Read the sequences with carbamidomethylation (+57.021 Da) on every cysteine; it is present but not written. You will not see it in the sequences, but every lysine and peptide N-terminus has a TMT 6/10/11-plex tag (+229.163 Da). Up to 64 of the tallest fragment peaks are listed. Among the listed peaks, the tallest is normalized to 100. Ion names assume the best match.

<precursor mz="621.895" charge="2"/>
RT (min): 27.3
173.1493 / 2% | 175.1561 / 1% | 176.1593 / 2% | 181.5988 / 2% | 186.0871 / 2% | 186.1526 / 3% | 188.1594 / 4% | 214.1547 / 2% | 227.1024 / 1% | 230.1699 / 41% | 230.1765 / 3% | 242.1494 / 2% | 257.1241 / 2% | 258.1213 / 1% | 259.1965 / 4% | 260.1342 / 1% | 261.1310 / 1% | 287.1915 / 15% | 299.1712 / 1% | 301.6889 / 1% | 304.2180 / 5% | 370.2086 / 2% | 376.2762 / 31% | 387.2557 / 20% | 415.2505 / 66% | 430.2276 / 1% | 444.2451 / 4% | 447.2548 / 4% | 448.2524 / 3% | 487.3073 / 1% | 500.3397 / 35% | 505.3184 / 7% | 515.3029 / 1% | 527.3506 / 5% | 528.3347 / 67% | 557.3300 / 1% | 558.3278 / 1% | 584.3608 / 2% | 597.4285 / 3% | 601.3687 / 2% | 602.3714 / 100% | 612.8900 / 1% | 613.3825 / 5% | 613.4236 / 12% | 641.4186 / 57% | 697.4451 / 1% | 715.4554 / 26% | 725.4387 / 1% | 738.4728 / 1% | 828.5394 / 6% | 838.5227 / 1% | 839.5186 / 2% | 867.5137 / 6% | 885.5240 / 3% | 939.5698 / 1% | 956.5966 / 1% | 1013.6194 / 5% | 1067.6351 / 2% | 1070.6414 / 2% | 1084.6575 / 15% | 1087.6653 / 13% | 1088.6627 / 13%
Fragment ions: 214.1547 -> int. QI-CO, 227.1024 -> int. PE, 230.1699 -> tag ion, 242.1494 -> int. QI, 259.1965 -> a1, 287.1915 -> b1, 376.2762 -> y1, 387.2557 -> a2, 415.2505 -> b2, 487.3073 -> y2-H2O, 500.3397 -> a3, 505.3184 -> y2, 528.3347 -> b3, 584.3608 -> y3-H2O, 602.3714 -> y3, 612.8900 -> parent-H2O++, 613.3825 -> parent-NH3++, 613.4236 -> a4, 641.4186 -> b4, 697.4451 -> y4-H2O, 715.4554 -> y4, 738.4728 -> b5, 828.5394 -> y5, 839.5186 -> a6, 867.5137 -> b6, 939.5698 -> y6-NH3, 956.5966 -> y6
Suggested sequence: GQILPEK (99%)
Modifications: only the fixed ones; Theoretical neutral mass: 1241.7749 Da; Bonds covered: 6 of 6; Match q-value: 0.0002; Precursor neutral mass: 1241.775 Da

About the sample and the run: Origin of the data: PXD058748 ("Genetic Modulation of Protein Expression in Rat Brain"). The biological material was derived from Rattus norvegicus. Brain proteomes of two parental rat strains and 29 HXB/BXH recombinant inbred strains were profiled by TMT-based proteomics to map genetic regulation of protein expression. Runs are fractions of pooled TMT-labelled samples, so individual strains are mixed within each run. The sample: material: whole brain. Enzyme used for proteolysis: trypsin. Spectra from Orbitrap Fusion, fragmentation method HCD.